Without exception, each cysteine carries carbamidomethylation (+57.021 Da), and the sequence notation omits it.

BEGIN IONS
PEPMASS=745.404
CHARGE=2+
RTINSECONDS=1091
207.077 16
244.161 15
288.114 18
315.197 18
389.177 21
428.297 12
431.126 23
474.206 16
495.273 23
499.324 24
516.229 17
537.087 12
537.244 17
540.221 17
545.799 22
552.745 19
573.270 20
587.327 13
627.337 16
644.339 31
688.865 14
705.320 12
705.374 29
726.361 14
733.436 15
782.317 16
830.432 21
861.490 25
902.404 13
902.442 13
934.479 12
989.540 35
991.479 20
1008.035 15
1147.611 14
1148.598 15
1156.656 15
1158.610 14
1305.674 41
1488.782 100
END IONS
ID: LAGTGTQQYAALAPK [secure]
Modifications: none; Calculated monoisotopic mass: 1488.7936 Da; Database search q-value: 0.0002; Measured neutral mass: 1488.793 Da
Labelled peaks: {"y2": 244.16, "y3": 315.20, "y9 2+": 495.27, "y5": 499.32, "y10 2+": 545.80, "y13-H2O 2+": 644.34, "y14 2+": 688.87, "y7": 733.44, "y8": 861.49, "b9-H2O": 902.44, "y9": 989.54, "b10": 991.48, "y11": 1147.61, "y13": 1305.67}

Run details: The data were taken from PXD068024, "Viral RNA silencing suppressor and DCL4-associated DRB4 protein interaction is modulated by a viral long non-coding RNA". Organism(s): Nicotiana benthamiana. Sample details: material: leaf; treatment: TurboID-EYFP-p14 (bait); extract: streptavidin enrichment of biotinylated proteins; dose: 200 µM biotin; time: 40 h post-infiltration plus 6 h biotin; method: timsTOF Pro 2, DDA. The enzyme used for digestion was trypsin.